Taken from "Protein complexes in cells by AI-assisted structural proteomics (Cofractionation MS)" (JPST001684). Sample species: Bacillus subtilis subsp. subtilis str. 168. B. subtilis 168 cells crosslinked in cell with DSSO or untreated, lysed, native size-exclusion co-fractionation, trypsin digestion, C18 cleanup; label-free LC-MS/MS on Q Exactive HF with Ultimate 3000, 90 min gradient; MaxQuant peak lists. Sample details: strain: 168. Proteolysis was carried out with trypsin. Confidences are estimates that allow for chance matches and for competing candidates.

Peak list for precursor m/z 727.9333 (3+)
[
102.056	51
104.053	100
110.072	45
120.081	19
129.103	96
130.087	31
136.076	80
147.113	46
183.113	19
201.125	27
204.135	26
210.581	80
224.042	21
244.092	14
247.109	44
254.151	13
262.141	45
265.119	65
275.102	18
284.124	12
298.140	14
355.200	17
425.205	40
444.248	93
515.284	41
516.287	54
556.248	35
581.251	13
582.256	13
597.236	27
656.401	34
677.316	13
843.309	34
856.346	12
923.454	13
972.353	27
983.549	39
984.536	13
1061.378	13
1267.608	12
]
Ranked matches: {"EYGQHMDEMDM[Oxidation]NEMYDK": "moderate, 80%", "EYGQHMDEM[Oxidation]DMNEMYDK": "very low, 10%"}
Positional isomers that this scan does not fully resolve.
Protein: Ribonucleoside-diphosphate reductase subunit alpha (nrdE, P50620); Neutral mass: 2180.778 Da
Identified fragments (first sequence): a1+ = 102.06, immonium M = 104.05, immonium H = 110.07, y1-H2O+ = 129.10, y1-NH3+ = 130.09, immonium Y = 136.08, y1+ = 147.11, int(NE) = 244.09, y2+ = 262.14, a2+ = 265.12, b2-H2O+ = 275.10, y3+ = 425.21, y4+ = 556.25, b7-H2O+ = 843.31, b8-H2O+ = 972.35